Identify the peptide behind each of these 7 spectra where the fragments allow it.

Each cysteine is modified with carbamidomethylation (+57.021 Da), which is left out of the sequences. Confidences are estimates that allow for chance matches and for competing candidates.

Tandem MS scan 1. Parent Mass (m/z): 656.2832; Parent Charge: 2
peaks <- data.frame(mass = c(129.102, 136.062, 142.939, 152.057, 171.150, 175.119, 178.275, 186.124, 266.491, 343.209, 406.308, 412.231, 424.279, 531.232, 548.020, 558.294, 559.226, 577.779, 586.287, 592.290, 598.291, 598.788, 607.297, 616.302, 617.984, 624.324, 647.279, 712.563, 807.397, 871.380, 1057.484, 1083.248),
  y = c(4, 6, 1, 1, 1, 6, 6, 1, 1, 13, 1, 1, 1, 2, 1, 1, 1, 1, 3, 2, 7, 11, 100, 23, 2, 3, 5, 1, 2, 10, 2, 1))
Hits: no reliable match

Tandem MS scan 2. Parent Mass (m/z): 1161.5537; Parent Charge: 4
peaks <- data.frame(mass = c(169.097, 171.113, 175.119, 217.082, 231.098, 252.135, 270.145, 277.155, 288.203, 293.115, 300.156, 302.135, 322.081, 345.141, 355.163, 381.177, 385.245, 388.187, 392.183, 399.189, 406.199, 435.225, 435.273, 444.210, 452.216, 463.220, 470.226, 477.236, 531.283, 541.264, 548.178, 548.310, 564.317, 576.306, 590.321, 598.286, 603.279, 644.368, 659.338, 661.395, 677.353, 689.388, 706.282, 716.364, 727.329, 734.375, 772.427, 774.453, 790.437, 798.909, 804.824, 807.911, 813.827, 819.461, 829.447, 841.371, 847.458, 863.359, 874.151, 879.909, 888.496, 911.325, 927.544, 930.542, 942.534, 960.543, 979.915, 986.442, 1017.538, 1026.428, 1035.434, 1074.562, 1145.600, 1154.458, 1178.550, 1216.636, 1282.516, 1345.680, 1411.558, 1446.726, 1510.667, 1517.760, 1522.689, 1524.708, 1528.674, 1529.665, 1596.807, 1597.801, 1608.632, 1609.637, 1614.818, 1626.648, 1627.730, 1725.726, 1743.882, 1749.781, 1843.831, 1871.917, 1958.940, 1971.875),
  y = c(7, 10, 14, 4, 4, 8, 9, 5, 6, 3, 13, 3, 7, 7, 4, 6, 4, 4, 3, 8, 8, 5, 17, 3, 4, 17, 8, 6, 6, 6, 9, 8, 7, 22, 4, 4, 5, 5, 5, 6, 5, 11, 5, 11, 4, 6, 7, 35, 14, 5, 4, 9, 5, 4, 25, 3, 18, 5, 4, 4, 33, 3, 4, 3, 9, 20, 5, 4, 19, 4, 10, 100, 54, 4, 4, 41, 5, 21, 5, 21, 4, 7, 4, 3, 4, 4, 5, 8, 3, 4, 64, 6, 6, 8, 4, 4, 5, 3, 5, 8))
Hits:
* AVEYLLTGIPGS[+79.9663]PEPEHGSVQESQVSEQPATEAAGENPLEFLR, 70%
* AVEYLLTGIPGSPEPEHGS[+79.9663]VQESQVSEQPATEAAGENPLEFLR, 15%
* AVEYLLTGIPGSPEPEHGSVQES[+79.9663]QVSEQPATEAAGENPLEFLR, 10%
Localization is not certain.
Peaks accounted for (top candidate): PA internal = 169.097 | b2+ = 171.113 | y1+ = 175.119 | ES internal = 217.082 | TE internal = 231.098 | PAT-H2O internal = 252.135 | PAT internal = 270.145 | YL internal = 277.155 | y2+ = 288.203 | EY internal = 293.115 | b3+ = 300.156 | ATE internal = 302.135 | PGS[+79.9663] internal = 322.081 | QES internal = 345.141 | EQP internal = 355.163 | LLTG internal = 385.245 | EYL-H2O internal = 388.187 | VEY internal = 392.183 | PATE internal = 399.189 | EYL internal = 406.199 | a4+ = 435.225 | y3+ = 435.273 | SVQE internal = 444.210 | b4+ = 463.220 | PATEA internal = 470.226 | PATEAA internal = 541.264 | PGS[+79.9663]PE internal = 548.178 | a5+ = 548.310 | y4+ = 564.317 | b5+ = 576.306 | a6+ = 661.395 | b6+ = 689.388 | b7-H2O+ = 772.427 | y6+ = 774.453 | b7+ = 790.437 | y15-H2O++ = 798.909 | y15++ = 807.911 | a8+ = 819.461 | b8-H2O+ = 829.447 | b8+ = 847.458 | y7+ = 888.496 | b9-H2O+ = 942.534 | b9+ = 960.543 | y8+ = 1017.538 | y9+ = 1074.562 | y10+ = 1145.600 | y11+ = 1216.636 | y12+ = 1345.680 | y13+ = 1446.726 | y14+ = 1517.760 | y15-H2O+ = 1596.807 | y15-NH3+ = 1597.801 | y15+ = 1614.818 | y17+ = 1871.917 | y18+ = 1958.940

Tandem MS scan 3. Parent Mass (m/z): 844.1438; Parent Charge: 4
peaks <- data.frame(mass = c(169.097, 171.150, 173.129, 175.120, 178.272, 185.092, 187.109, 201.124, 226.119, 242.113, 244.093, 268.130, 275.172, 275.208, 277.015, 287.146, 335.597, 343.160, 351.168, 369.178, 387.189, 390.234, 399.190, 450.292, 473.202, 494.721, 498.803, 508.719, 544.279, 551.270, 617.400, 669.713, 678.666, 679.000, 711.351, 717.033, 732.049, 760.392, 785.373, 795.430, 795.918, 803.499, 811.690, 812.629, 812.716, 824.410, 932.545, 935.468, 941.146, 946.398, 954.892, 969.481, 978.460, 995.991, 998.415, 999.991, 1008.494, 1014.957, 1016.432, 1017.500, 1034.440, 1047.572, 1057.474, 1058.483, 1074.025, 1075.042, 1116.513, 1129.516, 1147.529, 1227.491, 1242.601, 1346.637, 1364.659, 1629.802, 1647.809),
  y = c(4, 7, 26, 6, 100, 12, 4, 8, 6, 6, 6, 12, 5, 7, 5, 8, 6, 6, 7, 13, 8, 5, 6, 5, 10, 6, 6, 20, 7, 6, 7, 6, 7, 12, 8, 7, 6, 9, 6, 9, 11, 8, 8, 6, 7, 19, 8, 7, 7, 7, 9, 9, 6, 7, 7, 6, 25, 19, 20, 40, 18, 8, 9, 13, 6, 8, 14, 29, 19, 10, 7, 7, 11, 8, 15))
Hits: no reliable match

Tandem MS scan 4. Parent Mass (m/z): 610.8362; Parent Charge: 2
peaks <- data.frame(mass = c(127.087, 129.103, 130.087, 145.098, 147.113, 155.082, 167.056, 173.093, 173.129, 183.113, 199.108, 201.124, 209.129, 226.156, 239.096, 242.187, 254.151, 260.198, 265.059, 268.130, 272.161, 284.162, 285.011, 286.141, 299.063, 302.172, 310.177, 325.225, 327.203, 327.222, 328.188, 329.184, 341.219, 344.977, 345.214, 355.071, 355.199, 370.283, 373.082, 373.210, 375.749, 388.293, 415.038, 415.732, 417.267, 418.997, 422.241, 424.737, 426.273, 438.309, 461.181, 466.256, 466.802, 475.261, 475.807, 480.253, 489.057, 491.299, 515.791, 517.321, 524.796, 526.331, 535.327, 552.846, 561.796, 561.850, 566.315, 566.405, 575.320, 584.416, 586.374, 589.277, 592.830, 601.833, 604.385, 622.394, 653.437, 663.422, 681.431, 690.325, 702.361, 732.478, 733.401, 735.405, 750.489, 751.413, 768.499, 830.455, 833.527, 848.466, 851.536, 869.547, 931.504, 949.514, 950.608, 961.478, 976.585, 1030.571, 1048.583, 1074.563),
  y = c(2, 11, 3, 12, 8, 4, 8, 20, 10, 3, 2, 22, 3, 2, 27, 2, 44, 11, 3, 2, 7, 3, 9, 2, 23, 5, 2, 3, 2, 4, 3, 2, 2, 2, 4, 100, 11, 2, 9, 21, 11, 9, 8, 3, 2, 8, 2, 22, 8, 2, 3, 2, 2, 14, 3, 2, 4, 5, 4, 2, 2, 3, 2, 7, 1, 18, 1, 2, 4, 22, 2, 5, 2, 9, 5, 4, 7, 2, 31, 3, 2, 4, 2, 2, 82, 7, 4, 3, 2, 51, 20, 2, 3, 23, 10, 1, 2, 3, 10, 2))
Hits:
* TILKKS[+79.9663]PEPK, 55%
* T[+79.9663]ILKKSPEPK, 35%
Localization is not certain.
Peaks accounted for (top candidate): y1-H2O+ = 129.103 | y1-NH3+ = 130.087 | y1+ = 147.113 | y2-H2O+ = 226.156 | b6-H3PO4++ = 327.222 | y3-H2O+ = 355.199 | LKK internal = 370.283 | y3+ = 373.210 | b7-H3PO4++ = 375.749 | b7-H2O++ = 415.732 | b7++ = 424.737 | b4-H2O+ = 438.309 | b8-H2O++ = 480.253 | p-H3PO4++ = 561.850 | b5-H2O+ = 566.405 | b5+ = 584.416 | p-H2O++ = 601.833 | b6-H3PO4+ = 653.437 | b6-H2O+ = 733.401 | b7-H3PO4+ = 750.489 | b6+ = 751.413 | b7-H2O+ = 830.455 | b7+ = 848.466 | b9-H3PO4+ = 976.585 | b9+ = 1074.563

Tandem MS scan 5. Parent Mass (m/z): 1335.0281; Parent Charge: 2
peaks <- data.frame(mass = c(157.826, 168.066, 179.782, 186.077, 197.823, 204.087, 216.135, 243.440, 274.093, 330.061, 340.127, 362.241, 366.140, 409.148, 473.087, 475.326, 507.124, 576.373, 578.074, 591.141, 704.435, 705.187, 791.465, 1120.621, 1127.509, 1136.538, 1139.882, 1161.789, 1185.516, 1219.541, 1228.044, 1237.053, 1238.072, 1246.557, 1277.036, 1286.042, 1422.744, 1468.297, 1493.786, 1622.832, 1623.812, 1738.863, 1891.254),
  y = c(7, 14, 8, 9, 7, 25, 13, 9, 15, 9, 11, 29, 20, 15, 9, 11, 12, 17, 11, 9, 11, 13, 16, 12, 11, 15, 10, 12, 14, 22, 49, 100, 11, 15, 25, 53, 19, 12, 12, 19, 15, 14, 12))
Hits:
* DSHS[+79.9663]S[+79.9663]EEDEASSQTDLSQTISKK, 90%
* DS[+79.9663]HSS[+79.9663]EEDEASSQTDLSQTISKK, 5%
Localization is not certain.
Peaks accounted for (top candidate): b3+ = 340.127 | y3+ = 362.241 | b4-H3PO4+ = 409.148 | y4+ = 475.326 | b4+ = 507.124 | y5+ = 576.373 | y6+ = 704.435 | b6-H3PO4+ = 705.187 | y7+ = 791.465 | y10+ = 1120.621 | p-H3PO4++ = 1286.042 | y13+ = 1422.744 | y14+ = 1493.786 | y15+ = 1622.832 | y15+ iso1 = 1623.812

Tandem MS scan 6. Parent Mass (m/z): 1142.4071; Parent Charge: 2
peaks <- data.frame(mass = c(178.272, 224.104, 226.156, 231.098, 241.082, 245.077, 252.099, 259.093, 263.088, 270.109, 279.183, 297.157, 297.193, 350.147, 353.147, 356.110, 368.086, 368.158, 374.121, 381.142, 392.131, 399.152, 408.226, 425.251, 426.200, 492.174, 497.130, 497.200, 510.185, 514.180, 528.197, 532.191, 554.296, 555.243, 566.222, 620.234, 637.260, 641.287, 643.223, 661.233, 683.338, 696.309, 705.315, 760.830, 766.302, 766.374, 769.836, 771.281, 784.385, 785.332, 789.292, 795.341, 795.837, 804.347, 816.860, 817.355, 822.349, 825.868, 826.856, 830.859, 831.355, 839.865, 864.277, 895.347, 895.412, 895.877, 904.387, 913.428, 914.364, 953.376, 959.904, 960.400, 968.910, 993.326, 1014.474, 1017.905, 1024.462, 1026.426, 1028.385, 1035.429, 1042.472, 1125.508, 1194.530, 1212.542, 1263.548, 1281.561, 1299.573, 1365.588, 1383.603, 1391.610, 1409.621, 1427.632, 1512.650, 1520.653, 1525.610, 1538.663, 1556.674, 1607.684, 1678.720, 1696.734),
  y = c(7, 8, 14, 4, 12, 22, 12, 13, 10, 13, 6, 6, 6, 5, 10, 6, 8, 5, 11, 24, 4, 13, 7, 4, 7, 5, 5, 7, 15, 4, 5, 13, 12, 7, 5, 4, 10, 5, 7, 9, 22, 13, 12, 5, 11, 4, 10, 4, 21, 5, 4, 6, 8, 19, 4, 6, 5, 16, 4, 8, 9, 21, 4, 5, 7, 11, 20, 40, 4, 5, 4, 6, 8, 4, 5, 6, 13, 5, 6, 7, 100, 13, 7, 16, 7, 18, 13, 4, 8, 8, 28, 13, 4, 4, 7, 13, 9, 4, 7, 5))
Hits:
* KPAQEETEET[+79.9663]SSQES[+79.9663]AEED, 55%
* KPAQEETEETS[+79.9663]SQES[+79.9663]AEED, 30%
* KPAQEETEETSS[+79.9663]QES[+79.9663]AEED, 10%
Localization is not certain.
Peaks accounted for (top candidate): b2+ = 226.156 | y2-H2O+ = 245.077 | y2+ = 263.088 | b3-H2O+ = 279.183 | PAQ internal = 297.157 | b3+ = 297.193 | ES[+79.9663]A internal = 368.086 | y3-H2O+ = 374.121 | y3+ = 392.131 | b4-NH3+ = 408.226 | b4+ = 425.251 | PAQE internal = 426.200 | ES[+79.9663]AE internal = 497.130 | y5-H3PO4+ = 532.191 | b5+ = 554.296 | PAQEE internal = 555.243 | y6-H3PO4+ = 661.233 | b6+ = 683.338 | b7-H2O+ = 766.374 | b7+ = 784.385 | y7-H3PO4+ = 789.292 | b8-H2O+ = 895.412 | b8+ = 913.428 | a9+ = 1014.474 | b9-H2O+ = 1024.462 | b9+ = 1042.472 | b10-H3PO4+ = 1125.508 | b11-H3PO4+ = 1212.542 | b12-H3PO4+ = 1299.573 | b13-H3PO4+ = 1427.632 | b13+ = 1525.610 | b14-H3PO4+ = 1556.674

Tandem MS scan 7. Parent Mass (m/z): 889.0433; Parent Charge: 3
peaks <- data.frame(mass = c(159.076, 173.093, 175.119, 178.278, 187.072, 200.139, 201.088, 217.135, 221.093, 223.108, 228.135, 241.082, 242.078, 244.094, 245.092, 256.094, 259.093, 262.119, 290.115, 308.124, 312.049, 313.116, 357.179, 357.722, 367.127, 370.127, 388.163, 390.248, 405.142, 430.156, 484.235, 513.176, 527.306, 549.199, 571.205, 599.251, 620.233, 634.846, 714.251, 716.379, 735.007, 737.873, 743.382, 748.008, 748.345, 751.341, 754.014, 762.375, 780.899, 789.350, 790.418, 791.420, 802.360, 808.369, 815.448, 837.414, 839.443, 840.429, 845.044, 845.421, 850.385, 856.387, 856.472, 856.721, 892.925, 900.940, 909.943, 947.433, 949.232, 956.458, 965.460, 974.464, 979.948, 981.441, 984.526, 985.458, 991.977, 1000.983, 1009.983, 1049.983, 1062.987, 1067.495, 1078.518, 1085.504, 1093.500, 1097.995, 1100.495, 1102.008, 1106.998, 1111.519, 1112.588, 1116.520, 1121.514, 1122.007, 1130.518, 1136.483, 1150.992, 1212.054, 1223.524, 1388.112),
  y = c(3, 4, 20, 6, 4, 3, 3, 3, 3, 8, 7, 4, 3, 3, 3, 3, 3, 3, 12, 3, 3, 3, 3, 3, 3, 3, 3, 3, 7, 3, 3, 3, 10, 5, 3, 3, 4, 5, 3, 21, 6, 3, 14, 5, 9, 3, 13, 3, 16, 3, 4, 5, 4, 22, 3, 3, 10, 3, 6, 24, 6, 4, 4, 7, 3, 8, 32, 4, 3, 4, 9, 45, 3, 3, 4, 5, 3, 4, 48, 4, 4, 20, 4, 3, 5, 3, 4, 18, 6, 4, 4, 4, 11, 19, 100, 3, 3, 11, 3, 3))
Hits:
* GSYGS[+79.9663]DAEEEEYRQQLSEHSKR, 99%
Peaks accounted for: DA-CO internal = 159.076 | AE-CO internal = 173.093 | y1+ = 175.119 | DA internal = 187.072 | AE internal = 201.088 | YG internal = 221.093 | EE-H2O internal = 241.082 | EE internal = 259.093 | b3-H2O+ = 290.115 | b3+ = 308.124 | y3+ = 390.248 | y4+ = 527.306 | b6-H3PO4+ = 549.199 | b7-H3PO4+ = 620.233 | y10++ = 634.846 | y11++ = 716.379 | y6+ = 743.382 | y12++ = 780.899 | y7-NH3+ = 839.443 | y13++ = 845.421 | p-H3PO4+++ = 856.387 | y7+ = 856.472 | p-H3PO4+++ iso1 = 856.721 | y14-H2O++ = 900.940 | y14++ = 909.943 | y15-H2O++ = 965.460 | y15++ = 974.464 | y8+ = 984.526 | y16-H2O++ = 1000.983 | y16++ = 1009.983 | y17++ = 1067.495 | y18-H3PO4++ = 1102.008 | y9+ = 1112.588 | y19-H3PO4++ = 1130.518 | y18++ = 1150.992 | y20-H3PO4++ = 1212.054

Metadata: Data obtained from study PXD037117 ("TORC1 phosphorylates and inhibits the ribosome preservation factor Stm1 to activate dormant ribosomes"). The study covers Saccharomyces cerevisiae and Homo sapiens. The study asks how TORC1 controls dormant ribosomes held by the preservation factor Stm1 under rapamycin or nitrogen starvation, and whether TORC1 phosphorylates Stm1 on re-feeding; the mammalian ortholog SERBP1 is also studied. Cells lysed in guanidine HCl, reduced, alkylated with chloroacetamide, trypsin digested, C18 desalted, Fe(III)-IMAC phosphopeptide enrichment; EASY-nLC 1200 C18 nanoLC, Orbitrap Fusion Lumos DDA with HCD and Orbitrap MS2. Which instrument? Orbitrap Fusion Lumos.